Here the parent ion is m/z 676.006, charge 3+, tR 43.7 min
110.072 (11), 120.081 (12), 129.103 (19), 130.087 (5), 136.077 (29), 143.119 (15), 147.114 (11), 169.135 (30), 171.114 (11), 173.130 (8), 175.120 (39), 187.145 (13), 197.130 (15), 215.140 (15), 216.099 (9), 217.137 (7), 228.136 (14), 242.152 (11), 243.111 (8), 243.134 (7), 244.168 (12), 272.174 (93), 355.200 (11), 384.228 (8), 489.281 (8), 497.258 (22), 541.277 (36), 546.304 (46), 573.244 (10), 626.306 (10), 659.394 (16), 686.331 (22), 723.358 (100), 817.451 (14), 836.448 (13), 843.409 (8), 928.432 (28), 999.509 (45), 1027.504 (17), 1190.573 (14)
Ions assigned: {"H immonium": 110.072, "Y immonium": 136.077, "y1": 175.120, "int(IN)": 228.136, "int(NQ)": 243.111, "y4": 497.258, "y9-NH3++": 541.277, "b4": 573.244, "y5": 626.306, "b5": 686.331, "y6": 723.358, "y7": 836.448, "b7": 928.432, "y8": 999.509, "b8": 1027.504, "b9": 1190.573}
Best hit: DRDWINQVYLPENHAR
Estimated probability: 99%
Molecular formula: C89H132N28O27; Intensity explained: 51%; Backbone bonds with an ion: 9 of 15; Measured neutral mass: 2024.996 Da; Residues whose order the peaks leave open: D1-W4, N6-Q7, N13-A15

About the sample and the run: Derived from Homo sapiens. Digest: trypsin. Dissociation method: HCD.